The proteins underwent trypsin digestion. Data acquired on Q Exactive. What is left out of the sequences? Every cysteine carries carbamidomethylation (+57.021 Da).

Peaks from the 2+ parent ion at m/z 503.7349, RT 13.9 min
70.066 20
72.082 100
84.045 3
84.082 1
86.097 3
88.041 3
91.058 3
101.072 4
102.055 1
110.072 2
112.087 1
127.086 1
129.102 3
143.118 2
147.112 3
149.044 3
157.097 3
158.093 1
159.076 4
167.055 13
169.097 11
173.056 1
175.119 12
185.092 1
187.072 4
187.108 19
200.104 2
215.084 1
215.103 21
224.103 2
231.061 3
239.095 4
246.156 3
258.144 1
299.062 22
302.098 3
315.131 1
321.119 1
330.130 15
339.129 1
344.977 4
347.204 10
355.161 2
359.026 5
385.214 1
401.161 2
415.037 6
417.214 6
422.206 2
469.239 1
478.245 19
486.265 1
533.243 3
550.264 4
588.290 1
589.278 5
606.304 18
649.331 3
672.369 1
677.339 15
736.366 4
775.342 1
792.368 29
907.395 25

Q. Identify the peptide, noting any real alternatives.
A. VDDAQMTAR
Estimated confidence: confident

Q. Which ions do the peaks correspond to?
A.
72.082: immonium V
84.045: immonium Q-NH3
88.041: immonium D
101.072: immonium Q
112.087: immonium R-NH3
158.093: y(1)-NH3+
159.076: int(DA-CO)
175.119: y(1)+
187.072: int(DA)
187.108: a(2)+
200.104: int(AQ)
215.103: b(2)+
231.061: int(DD)
246.156: y(2)+
302.098: int(DDA)
315.131: int(DAQ)
330.130: b(3)+
347.204: y(3)+
478.245: y(4)+
588.290: y(5)-H2O+
589.278: y(5)-NH3+
606.304: y(5)+
677.339: y(6)+
775.342: y(7)-NH3+
792.368: y(7)+
907.395: y(8)+

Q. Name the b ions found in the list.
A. b2 and b3.